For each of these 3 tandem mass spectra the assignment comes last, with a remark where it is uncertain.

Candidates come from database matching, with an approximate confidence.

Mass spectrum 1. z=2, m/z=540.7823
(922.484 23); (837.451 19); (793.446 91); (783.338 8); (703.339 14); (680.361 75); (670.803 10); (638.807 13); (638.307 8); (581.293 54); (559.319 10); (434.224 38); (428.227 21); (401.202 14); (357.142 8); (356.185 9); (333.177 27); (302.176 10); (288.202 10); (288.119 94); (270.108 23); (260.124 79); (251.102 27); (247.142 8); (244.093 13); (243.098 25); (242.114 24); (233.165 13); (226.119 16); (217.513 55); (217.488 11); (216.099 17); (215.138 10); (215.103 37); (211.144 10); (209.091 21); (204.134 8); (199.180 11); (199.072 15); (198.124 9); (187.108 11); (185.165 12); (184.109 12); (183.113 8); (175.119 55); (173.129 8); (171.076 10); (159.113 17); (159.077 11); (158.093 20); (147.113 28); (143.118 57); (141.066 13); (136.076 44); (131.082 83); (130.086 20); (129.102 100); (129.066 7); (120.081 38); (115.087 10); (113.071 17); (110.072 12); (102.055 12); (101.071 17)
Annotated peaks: y1 147.11 | y3 333.18 | y4 434.22 | y5 581.29 | y6 680.36 | y7 793.45 | y8 922.48 | b1 159.08 | b2 288.12 | b3 401.20 | y1-H2O 129.10 | y1-NH3 130.09 | b2-H2O 270.11 | a1 131.08 | a2 260.12 | VF internal 247.14 | imm(E) 102.06 | imm(F) 120.08
Possible sequences:
* (cam)-TEIVFTGEK: highly likely
Precursor error: +0.1 ppm
Precursor neutral mass: 1079.550 Da

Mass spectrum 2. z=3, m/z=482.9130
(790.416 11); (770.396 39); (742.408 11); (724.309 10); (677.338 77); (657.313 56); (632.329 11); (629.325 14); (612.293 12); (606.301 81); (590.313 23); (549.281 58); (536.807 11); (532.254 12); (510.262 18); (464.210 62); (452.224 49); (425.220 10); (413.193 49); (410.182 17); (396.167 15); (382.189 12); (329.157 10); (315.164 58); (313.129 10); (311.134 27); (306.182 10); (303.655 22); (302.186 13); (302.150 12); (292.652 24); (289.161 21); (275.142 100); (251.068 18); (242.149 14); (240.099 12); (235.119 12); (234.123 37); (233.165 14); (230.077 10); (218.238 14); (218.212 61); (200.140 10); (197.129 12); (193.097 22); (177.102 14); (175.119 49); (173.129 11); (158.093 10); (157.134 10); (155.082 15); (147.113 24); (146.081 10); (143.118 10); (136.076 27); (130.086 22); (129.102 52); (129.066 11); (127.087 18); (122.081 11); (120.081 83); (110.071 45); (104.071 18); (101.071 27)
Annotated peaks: y1 175.12 | y2 289.16 | y3 452.22 | y4 549.28 | y4++ 275.14 | y5 606.30 | y5++ 303.66 | y6 677.34 | y7 790.42 | b1 129.07 | b3 413.19 | b5 657.31 | b5++ 329.16 | b6 770.40 | y1-NH3 158.09 | y4-NH3 532.25 | a1 101.07 | a6 742.41 | GP-CO internal 127.09 | GP internal 155.08 | HP internal 235.12 | IAG internal 242.15 | FHP internal 382.19 | imm(H) 110.07 | imm(F) 120.08 | imm(Y) 136.08
Possible sequences:
* (cam)-AFHPFIAGPYNR: more likely than not
* AFH(cam)PFIAGPYNR: less likely
Precursor neutral mass: 1445.717 Da

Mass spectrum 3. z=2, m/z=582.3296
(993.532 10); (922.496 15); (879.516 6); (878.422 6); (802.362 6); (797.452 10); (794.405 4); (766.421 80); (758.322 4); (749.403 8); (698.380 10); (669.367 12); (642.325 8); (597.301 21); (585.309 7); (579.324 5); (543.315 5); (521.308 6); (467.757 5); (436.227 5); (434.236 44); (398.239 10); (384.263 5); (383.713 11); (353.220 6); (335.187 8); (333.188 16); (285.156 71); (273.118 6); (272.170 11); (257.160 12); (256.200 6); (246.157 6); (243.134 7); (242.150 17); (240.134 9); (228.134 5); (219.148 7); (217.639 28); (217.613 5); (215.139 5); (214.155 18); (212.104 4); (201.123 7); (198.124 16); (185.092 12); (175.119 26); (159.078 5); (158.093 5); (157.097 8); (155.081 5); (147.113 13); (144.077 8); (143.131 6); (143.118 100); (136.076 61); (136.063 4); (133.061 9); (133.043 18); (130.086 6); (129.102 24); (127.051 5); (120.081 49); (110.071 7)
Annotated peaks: y1 175.12 | y6 669.37 | y6++ 335.19 | y7 766.42 | y7++ 383.71 | y8 879.52 | y9 993.53 | b2 285.16 | b3 398.24 | y1-NH3 158.09 | y7-NH3 749.40 | a1 143.12 | a2 257.16
Possible sequences:
* (cam)-INIPPPSVNR: more likely than not
Precursor neutral mass: 1162.645 Da

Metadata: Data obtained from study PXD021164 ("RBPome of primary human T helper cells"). Species sampled: Homo sapiens. The sample: material: CD4+ T helper cells (TH0 culture); treatment: UV crosslinking; extract: oligo-dT RNA interactome capture eluate, RNase treated. Proteolysis: trypsin. Measured on Q Exactive HF (HCD).